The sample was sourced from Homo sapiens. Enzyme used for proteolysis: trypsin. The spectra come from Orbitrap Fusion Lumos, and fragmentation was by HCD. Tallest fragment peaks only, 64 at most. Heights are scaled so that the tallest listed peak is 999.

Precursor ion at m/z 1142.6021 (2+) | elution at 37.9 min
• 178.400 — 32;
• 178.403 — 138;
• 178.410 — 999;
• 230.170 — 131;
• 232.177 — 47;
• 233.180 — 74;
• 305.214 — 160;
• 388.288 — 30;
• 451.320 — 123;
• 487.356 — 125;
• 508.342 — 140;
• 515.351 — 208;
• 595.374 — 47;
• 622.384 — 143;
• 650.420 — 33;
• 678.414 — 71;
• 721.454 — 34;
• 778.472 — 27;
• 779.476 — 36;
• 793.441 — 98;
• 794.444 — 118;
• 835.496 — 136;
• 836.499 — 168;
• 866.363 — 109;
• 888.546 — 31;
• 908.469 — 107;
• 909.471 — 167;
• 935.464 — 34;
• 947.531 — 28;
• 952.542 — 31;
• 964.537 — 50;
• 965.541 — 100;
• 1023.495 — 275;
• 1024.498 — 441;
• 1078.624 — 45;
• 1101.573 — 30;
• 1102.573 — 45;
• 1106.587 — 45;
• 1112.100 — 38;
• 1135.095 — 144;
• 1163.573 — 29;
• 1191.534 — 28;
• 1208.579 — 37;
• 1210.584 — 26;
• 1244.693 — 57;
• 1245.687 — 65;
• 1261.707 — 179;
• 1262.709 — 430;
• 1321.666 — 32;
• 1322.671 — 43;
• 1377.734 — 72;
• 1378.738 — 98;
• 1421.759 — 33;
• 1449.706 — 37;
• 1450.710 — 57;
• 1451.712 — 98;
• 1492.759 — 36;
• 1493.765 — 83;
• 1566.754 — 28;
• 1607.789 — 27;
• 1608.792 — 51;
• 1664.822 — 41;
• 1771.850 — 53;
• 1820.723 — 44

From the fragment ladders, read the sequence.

With a charge of 2+, the precursor at m/z 1142.6021 amounts to 2283.190 Da as a neutral molecule.

Stepping through the y ions from the C-terminus, beginning from water plus a proton (19.018):
y1 451.320: +432.302 = K(+304.21)
y2 508.342: +57.022 = G
y3 622.384: +114.042 = N
y4 721.454: +99.070 = V
y5 778.472: +57.018 = G
y6 835.496: +57.024 = G
y7 964.537: +129.041 = E
y 1261.707: +297.170 = unidentified residues
Intact peptide (MH+) less the final y ion: 1022.49 = unidentified residues

With a proton (1.007) as the starting point, the b ladder from the N-terminus reads:
b2 515.351: +514.344 = possibly L/I + P, after taking off the terminal +304.21
b3 678.414: +163.063 = Y
b4 793.441: +115.027 = D
b5 908.469: +115.028 = D
b6 1023.495: +115.026 = D
b 1449.706: +426.211 = unidentified residues

That gives (514.344 Da)YDDD(297.170 Da)EGGVNGK[+304.2071]; these steps do not settle the rest.

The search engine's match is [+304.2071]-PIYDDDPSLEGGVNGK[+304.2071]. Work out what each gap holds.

514.344: [+304.2071]-PI, 514.344 by calculation
297.170: PSL, 297.169 by calculation
The peptide's calculated mass is 2283.188 Da.

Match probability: 99%
Marked peaks: 451.320: y1 +K[+304.2071]; 508.342: y2 +G; 622.384: y3 +N; 721.454: y4 +V; 778.472: y5 +G; 835.496: y6 +G; 964.537: y7 +E; 1261.707: y10 +PSL; 515.351: b2 +[+304.2071]-PI; 678.414: b3 +Y; 793.441: b4 +D; 908.469: b5 +D; 1023.495: b6 +D; 1449.706: b10; 487.356: a2; 650.420: a3; 305.214: tag ion; 1450.710: b10 iso1; 1451.712: b10 iso2